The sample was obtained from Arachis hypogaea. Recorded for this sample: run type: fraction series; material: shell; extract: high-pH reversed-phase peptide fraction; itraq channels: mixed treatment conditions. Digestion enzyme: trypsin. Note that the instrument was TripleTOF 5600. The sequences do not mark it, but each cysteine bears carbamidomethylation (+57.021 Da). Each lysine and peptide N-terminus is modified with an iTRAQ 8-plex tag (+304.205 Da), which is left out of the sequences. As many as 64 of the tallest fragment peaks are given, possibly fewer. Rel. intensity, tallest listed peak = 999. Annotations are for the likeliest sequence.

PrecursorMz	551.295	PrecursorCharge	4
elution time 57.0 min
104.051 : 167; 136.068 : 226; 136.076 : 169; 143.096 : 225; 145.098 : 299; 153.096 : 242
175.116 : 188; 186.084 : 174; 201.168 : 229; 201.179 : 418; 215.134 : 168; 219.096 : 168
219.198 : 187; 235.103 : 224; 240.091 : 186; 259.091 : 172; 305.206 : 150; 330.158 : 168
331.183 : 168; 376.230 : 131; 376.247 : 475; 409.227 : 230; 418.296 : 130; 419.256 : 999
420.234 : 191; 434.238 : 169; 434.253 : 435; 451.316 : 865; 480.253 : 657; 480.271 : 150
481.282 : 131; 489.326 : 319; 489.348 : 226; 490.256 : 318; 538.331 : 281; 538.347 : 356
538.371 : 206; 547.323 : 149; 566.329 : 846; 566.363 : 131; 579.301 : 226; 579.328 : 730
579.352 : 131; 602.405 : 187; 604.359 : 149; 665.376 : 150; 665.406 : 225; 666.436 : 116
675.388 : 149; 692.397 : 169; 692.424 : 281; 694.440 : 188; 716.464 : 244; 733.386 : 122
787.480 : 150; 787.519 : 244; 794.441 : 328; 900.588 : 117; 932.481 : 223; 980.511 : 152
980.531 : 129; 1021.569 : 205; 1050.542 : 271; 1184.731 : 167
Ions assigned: 104.051 (imm(M)), 175.116 (y1), 409.227 (y3), 419.256 (b1), 480.253 (y4), 538.331 (a2), 566.329 (b2), 579.328 (y5), 675.388 (y6-NH3), 692.397 (y6), 787.480 (y7-H2O), 794.441 (b4), 1021.569 (y9), 1050.542 (b7)
Sequences that fit:
* NFVEQGAMSELIVAFSR: very high
Modified residues: only the fixed ones
Precursor neutral mass: 2201.151 Da
Order not shown by the fragments: V3-E4, Q5-A7, S9-L11, F15-S16